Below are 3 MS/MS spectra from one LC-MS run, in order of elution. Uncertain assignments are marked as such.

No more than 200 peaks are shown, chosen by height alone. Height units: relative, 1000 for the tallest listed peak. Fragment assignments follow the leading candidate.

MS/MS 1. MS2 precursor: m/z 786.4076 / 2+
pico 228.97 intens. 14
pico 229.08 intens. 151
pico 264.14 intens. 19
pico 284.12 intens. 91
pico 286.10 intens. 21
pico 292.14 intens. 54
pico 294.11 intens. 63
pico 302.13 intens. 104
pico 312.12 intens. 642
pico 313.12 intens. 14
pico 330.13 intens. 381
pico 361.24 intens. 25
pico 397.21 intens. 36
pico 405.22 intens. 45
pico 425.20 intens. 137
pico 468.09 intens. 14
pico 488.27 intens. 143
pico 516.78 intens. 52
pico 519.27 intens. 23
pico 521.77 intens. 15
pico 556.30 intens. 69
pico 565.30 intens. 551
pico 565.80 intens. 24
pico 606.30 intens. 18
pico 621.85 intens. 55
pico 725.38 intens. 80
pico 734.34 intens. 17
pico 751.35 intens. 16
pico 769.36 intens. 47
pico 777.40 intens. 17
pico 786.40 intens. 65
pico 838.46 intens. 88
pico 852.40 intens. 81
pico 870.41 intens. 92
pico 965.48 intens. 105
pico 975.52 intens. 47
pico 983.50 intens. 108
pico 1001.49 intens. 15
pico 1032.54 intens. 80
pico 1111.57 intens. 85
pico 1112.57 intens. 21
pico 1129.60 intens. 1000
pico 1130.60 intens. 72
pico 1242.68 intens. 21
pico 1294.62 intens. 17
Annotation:
* 1129.60 = y(10)+
* 312.12 = b(3)-H2O+
* 565.30 = y(10)++
* 330.13 = b(3)+
* 229.08 = b(2)+
* 488.27 = y(8)++
* 425.20 = b(4)-H2O+
* 302.13 = a(3)+
* 838.46 = y(7)+
* 725.38 = y(6)+
* 1032.54 = y(9)+
* 1130.60 = y(10)+ isotope
* 556.30 = y(10)-H2O++
* 786.40 = prec++
* 621.85 = y(11)++
* 292.14 = internal-PGH
* 516.78 = y(9)++
* 975.52 = y(8)+
* 405.22 = internal-IPGH
* 361.24 = y(3)+
* 565.80 = y(10)++ isotope
* 519.27 = internal-PGHLN
* 1242.68 = y(11)+
* 606.30 = internal-PGHLNS
* 734.34 = b(7)+
* 777.40 = prec-H2O++
* 1294.62 = b(12)-H2O+
* 313.12 = b(3)-H2O+ isotope
Match: [Formyl]-EATIPGHLNSYTIK
Confidence: very likely, 90%
Chemical formula: C70H110N18O23; Monoisotopic mass: 1570.7991 Da; Error: +1.0 ppm; Cleavages seen: 8 of 13; Taxon: Homo sapiens

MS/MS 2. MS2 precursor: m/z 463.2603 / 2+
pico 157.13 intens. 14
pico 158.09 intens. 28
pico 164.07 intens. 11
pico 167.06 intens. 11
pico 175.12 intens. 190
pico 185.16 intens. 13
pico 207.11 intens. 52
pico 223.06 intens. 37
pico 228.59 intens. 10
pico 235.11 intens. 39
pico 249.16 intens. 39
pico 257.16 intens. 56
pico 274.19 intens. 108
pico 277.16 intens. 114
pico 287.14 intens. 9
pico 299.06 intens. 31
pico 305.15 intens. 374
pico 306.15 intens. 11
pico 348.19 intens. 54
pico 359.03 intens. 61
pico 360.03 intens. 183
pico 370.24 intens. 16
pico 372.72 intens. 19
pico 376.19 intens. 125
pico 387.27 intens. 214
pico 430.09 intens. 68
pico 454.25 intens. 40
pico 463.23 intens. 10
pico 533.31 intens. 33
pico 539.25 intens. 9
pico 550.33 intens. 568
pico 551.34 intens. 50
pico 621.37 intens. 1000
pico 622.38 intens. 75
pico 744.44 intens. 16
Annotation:
* 621.37 = y(5)+
* 550.33 = y(4)+
* 305.15 = b(2)+
* 387.27 = y(3)+
* 175.12 = y(1)+
* 376.19 = b(3)+
* 277.16 = a(2)+
* 274.19 = y(2)+
* 622.38 = y(5)+ isotope
* 257.16 = y(2)-NH3+
* 348.19 = a(3)+
* 207.11 = internal-AY-CO
* 551.34 = y(4)+ isotope
* 454.25 = prec-H2O++
* 235.11 = internal-AY
* 533.31 = y(4)-NH3+
* 158.09 = y(1)-NH3+
* 370.24 = y(3)-NH3+
* 164.07 = a(1)+
* 306.15 = b(2)+ isotope
* 539.25 = b(4)+
* 287.14 = b(2)-H2O+
Match: [Formyl]-YIAYLVR
Confidence: likely, 75%

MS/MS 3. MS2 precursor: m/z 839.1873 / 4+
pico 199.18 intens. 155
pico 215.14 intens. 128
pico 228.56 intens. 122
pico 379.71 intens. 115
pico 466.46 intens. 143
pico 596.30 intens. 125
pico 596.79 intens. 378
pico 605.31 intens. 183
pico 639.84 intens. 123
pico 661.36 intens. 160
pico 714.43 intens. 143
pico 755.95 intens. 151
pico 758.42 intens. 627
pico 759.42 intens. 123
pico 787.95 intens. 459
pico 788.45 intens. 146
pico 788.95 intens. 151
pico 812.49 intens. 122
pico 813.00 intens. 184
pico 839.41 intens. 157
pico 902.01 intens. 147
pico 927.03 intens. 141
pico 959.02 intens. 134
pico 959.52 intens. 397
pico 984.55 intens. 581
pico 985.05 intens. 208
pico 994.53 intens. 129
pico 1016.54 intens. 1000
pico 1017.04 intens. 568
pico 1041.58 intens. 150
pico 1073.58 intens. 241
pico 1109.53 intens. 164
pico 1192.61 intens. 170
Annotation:
* 1016.54 = y(18)++
* 758.42 = y(7)+
* 1017.04 = y(18)++ isotope
* 787.95 = y(14)++
* 596.79 = b(11)-NH3++
* 1073.58 = y(10)+
* 605.31 = b(11)++
* 661.36 = y(6)+
* 199.18 = a(2)+
* 788.95 = y(14)++ 2nd isotope
* 902.01 = y(16)++
* 788.45 = y(14)++ isotope
* 714.43 = y(13)++
* 959.02 = y(17)++
* 994.53 = b(9)+
* 215.14 = internal-IT
* 596.30 = b(11)-H2O++
* 759.42 = y(7)+ isotope
* 379.71 = y(7)++
Match: IITHPNFNGNTLDNDIM[Oxidation]LIKLS[Formyl]SPATLNSR
Confidence: long shot, 20%
Also possible: IITHPNFNGNTLDNDIM[Oxidation]LIKLSS[Formyl]PATLNSR, long shot, 20%

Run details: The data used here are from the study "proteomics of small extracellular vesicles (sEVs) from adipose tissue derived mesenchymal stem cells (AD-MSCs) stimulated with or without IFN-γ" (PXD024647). In terms of species, the sample is from Homo sapiens. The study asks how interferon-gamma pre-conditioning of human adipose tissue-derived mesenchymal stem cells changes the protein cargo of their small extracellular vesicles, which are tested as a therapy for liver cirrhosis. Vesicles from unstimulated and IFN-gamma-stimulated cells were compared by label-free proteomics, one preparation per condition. Digestion of the proteins employed trypsin. MS used: Q Exactive HF.